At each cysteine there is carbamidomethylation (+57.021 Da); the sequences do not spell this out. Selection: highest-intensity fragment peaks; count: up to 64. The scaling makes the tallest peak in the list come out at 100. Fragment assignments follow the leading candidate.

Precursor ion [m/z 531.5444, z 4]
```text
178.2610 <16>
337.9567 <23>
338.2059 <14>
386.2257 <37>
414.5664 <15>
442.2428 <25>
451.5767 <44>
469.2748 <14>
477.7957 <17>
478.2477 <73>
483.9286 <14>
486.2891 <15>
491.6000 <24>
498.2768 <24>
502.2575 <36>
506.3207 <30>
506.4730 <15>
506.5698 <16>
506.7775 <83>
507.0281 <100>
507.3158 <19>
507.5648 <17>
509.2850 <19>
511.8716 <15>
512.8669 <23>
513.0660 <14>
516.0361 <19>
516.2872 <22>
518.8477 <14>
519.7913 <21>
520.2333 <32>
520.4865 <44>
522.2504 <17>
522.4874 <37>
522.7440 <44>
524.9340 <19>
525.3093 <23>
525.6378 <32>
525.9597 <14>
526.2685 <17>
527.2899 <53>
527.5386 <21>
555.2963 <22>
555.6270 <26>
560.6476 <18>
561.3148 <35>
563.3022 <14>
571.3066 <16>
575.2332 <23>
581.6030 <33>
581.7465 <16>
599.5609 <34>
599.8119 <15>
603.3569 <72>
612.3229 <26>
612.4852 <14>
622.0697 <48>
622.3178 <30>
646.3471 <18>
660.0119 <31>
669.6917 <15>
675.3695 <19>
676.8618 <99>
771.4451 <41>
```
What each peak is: 603.3569 = y5; 771.4451 = y7 +PA; 386.2257 = y7^2; 675.3695 = y17^3; 506.7775 = y17^4; 519.7913 = b9^2; 676.8618 = b11^2 +WQ; 451.5767 = b11^3; 483.9286 = b12^3 +P; 527.2899 = parent-NH3^4; 507.0281 = y17^4+i; 527.5386 = parent-NH3^4+i
Interpretation: VQRPKSARDWQPANKRSV 90%
Modified residues: none
Calculated monoisotopic mass: 2122.1508 Da
Precursor mass error: -1.1 ppm
Share of listed intensity explained: 33%
Protein match: Ribulose bisphosphate carboxylase small subunit, chloroplastic 2 (RBCS2, P08475)
Measured neutral mass: 2122.148 Da

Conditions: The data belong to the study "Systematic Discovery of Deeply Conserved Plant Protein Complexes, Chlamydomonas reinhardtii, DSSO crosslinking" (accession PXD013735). Taxon: Chlamydomonas reinhardtii. Digest: chymotrypsin. MS instrument: Orbitrap Fusion Lumos | fragmentation: CID.